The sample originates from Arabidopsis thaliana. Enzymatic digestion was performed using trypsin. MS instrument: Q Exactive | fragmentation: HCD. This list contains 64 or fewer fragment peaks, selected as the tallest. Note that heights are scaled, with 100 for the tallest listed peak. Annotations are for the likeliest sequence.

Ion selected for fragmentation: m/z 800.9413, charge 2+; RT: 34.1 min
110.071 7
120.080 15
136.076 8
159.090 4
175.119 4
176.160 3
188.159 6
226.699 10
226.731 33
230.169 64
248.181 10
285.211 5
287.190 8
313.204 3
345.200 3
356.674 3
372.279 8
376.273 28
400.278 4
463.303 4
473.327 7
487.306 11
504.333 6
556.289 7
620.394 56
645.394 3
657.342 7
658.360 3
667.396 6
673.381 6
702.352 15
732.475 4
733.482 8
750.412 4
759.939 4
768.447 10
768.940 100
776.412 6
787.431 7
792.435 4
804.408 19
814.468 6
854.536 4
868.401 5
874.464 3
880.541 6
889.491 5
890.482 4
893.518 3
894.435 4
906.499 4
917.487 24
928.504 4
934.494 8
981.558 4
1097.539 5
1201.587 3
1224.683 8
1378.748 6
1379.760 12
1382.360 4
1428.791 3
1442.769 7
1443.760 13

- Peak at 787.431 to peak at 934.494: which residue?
  The difference is 147.063, which corresponds to phenylalanine (F), residue mass 147.068.

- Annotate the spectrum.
  376.273 is y(1) +K[TMT6plex], 504.333 is y(2) +Q, 667.396 is y(3) +Y, 814.468 is y(4) +F, 928.504 is y(5) +N, 287.190 is b(1) +[TMT6plex]-G, 400.278 is b(2) +L, 487.306 is b(3) +S, 673.381 is b(4) +W, 787.431 is b(5) +N, 934.494 is b(6) +F, 1097.539 is b(7) +Y, 917.487 is b(6)-NH3, 372.279 is a(2), 645.394 is a(4), 906.499 is a(6), 792.435 is precursor-NH3^2, 120.080 is immonium F, 136.076 is immonium Y, 159.090 is immonium W, 230.169 is cleaved tag

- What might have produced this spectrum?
  1. [TMT6plex]-GLSWNFYQK[TMT6plex] (confident, 99%)

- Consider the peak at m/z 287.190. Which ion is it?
  At m/z 287.190: b(1), corresponding to the first residue (G), charge 1+.